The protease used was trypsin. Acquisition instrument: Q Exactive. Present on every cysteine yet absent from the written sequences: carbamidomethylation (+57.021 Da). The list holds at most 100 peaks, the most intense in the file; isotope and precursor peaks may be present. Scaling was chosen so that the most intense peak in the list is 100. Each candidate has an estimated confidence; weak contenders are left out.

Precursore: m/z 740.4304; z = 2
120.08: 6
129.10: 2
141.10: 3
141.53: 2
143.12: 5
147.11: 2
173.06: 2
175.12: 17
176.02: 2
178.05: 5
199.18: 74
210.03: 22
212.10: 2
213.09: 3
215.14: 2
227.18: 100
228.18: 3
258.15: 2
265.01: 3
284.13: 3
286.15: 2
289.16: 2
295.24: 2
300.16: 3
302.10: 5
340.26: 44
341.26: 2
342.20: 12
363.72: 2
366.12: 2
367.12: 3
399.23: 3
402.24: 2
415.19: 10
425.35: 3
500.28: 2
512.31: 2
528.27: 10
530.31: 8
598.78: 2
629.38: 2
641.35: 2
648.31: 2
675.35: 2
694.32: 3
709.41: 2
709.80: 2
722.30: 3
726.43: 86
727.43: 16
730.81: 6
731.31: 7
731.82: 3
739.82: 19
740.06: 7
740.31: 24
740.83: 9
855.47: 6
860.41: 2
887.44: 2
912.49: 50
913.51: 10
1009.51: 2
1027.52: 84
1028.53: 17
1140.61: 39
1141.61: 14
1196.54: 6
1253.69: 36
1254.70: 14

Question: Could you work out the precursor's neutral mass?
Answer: (m/z − 1.00728) × 2 = 1478.846 Da.

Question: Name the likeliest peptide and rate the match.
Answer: IILIDGEPVGAINR
Confidence: high

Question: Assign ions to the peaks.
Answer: {"173.06": "int. DG", "175.12": "y1", "199.18": "a2", "227.18": "b2", "228.18": "b2 13C", "284.13": "int. GEP", "289.16": "y2", "302.10": "int. DGE", "340.26": "b3", "341.26": "b3 13C", "342.20": "int. LID", "363.72": "y7++", "399.23": "int. LIDG", "402.24": "y3", "415.19": "int. IDGE", "530.31": "y5", "629.38": "y6", "726.43": "y7", "727.43": "y7 13C", "855.47": "y8", "912.49": "y9", "1009.51": "y10-H2O", "1027.52": "y10", "1028.53": "y10 13C", "1140.61": "y11", "1141.61": "y11 13C", "1253.69": "y12", "1254.70": "y12 13C"}

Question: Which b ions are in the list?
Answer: b2 and b3.

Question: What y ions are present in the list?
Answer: y1, y2, y3, y5, y6, y7, y8, y9, y10, y11 and y12.